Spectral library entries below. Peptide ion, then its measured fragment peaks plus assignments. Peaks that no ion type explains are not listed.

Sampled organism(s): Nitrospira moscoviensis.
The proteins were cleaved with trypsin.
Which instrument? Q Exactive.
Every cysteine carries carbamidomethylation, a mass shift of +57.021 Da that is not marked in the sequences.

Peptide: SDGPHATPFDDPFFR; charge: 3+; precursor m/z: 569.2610
120.081, 56 "immonium F"
158.093, 6 "y1-NH3"
175.071, 6 "a2"
175.119, 36 "y1"
203.066, 10 "b2"
283.659, 15 "y4^2+"
292.141, 5 "int GPH"
305.162, 8 "y2-NH3"
322.189, 16 "y2"
360.156, 12 "int PFD"
363.179, 7 "int GPHA"
373.169, 4 "b8-H2O^2+"
452.231, 4 "y3-NH3"
469.257, 25 "y3"
475.185, 5 "int PFDD"
537.245, 5 "a6"
549.284, 5 "y4-NH3"
565.240, 10 "b6"
566.310, 100 "y4"
638.291, 4 "a7"
648.277, 16 "b7-H2O"
666.286, 26 "b7"
681.341, 8 "y5"
796.362, 12 "y6"
943.438, 4 "y7"
Reliability: confident, 99%

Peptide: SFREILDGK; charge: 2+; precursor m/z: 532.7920
84.045, 5 "immonium E-H2O"
84.082, 56 "immonium K-NH3"
86.097, 48 "immonium L/I"
88.040, 2 "immonium D"
101.108, 6 "immonium K"
102.055, 2 "immonium E"
112.088, 3 "immonium R-NH3"
120.081, 10 "immonium F"
129.103, 69 "y1-H2O"
130.087, 25 "y1-NH3"
147.113, 29 "y1"
173.057, 2 "int DG"
186.124, 22 "y2-H2O"
187.108, 11 "y2-NH3"
204.135, 100 "y2"
207.113, 19 "a2"
229.119, 2 "int LD"
235.108, 4 "b2"
301.151, 5 "y3-H2O"
319.162, 16 "y3"
374.184, 3 "b3-NH3"
391.209, 7 "b3"
414.235, 2 "y4-H2O"
432.247, 4 "y4"
492.256, 4 "a4"
503.226, 6 "b4-NH3"
520.253, 11 "b4"
523.786, 3 "parent-H2O^2+"
545.327, 1 "y5"
605.341, 8 "a5"
633.337, 14 "b5"
718.428, 10 "a6"
746.422, 11 "b6"
813.445, 2 "y7-NH3"
861.448, 47 "b7"
918.469, 8 "b8"
Reliability: confident, 99%

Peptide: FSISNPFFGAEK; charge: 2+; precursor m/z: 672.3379
101.072, 5 "int GA-CO"
102.056, 6 "immonium E"
120.081, 100 "immonium F"
129.066, 4 "int GA"
129.103, 25 "y1-H2O"
130.087, 8 "y1-NH3"
147.113, 11 "y1"
173.093, 3 "int AE-CO"
173.129, 23 "int SI-CO"
183.114, 5 "int SI-H2O"
201.087, 3 "int AE"
201.124, 18 "int SI"
202.082, 8 "int SN"
205.098, 3 "int FG"
207.113, 35 "a2"
212.103, 3 "int NP"
217.098, 17 "b2-H2O"
217.134, 12 "int PF-CO"
235.108, 30 "b2"
245.129, 12 "int PF"
258.145, 7 "y2-H2O"
270.144, 5 "int SIS-H2O"
276.134, 3 "int FGA"
276.159, 5 "y2"
288.156, 4 "int SIS"
299.136, 3 "int SNP"
330.181, 11 "b3-H2O"
347.192, 6 "y3"
359.170, 3 "int NPF"
392.198, 4 "int PFF"
398.206, 6 "y7^2+"
404.215, 29 "y4"
405.176, 3 "int FGAE"
417.212, 4 "b4-H2O"
446.205, 3 "int SNPF"
449.218, 5 "int PFFG"
520.259, 6 "int PFFGA"
551.283, 27 "y5"
649.300, 8 "int PFFGAE"
698.348, 7 "y6"
795.406, 53 "y7"
909.448, 9 "y8"
978.462, 3 "y9-H2O"
996.479, 21 "y9"
Reliability: confident, 99%

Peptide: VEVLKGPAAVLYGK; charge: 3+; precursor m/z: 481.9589
101.108, 2 "immonium K"
102.056, 13 "immonium E"
129.103, 100 "y1-H2O"
130.087, 11 "y1-NH3"
136.076, 21 "immonium Y"
147.113, 20 "y1"
186.124, 7 "y2-H2O"
187.109, 4 "y2-NH3"
201.124, 61 "a2"
204.135, 26 "y2"
226.120, 3 "int GPA"
229.119, 37 "b2"
240.134, 3 "int PAA"
297.156, 3 "int GPAA"
328.188, 4 "b3"
339.204, 3 "int PAAV"
354.215, 3 "int KGPA"
367.198, 16 "y3"
409.743, 4 "y8^2+"
452.289, 2 "int PAAVL"
480.284, 15 "y4"
502.301, 10 "y10^2+"
579.353, 5 "y5"
608.384, 2 "y12^2+"
615.354, 2 "int PAAVLY"
650.383, 3 "y6"
818.481, 7 "y8"
865.509, 2 "b9"
875.503, 22 "y9"
1003.582, 6 "y10"
Reliability: confident, 99%

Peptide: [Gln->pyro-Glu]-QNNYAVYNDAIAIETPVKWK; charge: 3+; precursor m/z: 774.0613
169.134, 9 "int PV-CO"
171.113, 6 "int AV"
185.129, 8 "int AI"
187.071, 3 "int DA"
197.129, 12 "int PV"
199.109, 4 "int TP"
208.072, 24 "b2-H2O"
209.056, 4 "b2-NH3"
215.140, 4 "int IE-CO"
226.083, 21 "b2"
228.171, 3 "int VK"
230.077, 11 "int ND"
235.108, 4 "int YA"
235.144, 8 "int VY-CO"
243.135, 3 "int IE"
250.120, 11 "int NY-CO"
256.167, 3 "int AIA"
263.140, 3 "int VY"
278.115, 14 "int NY"
300.156, 5 "int DAI"
301.115, 18 "int NDA"
312.130, 9 "a3"
322.116, 6 "b3-H2O"
323.099, 28 "b3-NH3"
325.224, 26 "int PVK"
333.193, 14 "y2"
340.126, 100 "b3"
349.154, 4 "int NYA"
371.193, 5 "int DAIA"
393.141, 25 "int YND"
414.198, 6 "int NDAI"
415.218, 3 "int AIET"
426.273, 5 "int TPVK"
461.288, 10 "y3"
464.178, 17 "int YNDA"
475.194, 44 "a4"
486.165, 4 "b4-NH3"
492.211, 4 "int VYND"
503.189, 48 "b4"
511.305, 6 "int PVKW"
557.202, 6 "b5-NH3"
574.221, 10 "b5"
657.410, 26 "y5"
758.461, 15 "y6"
824.434, 3 "y14^2+"
870.478, 5 "y7-NH3"
887.499, 15 "y7"
1000.584, 19 "y8"
1071.623, 42 "y9"
1184.710, 13 "y10"
1255.739, 6 "y11"
1370.775, 6 "y12"
1484.814, 4 "y13"
Reliability: confident, 99%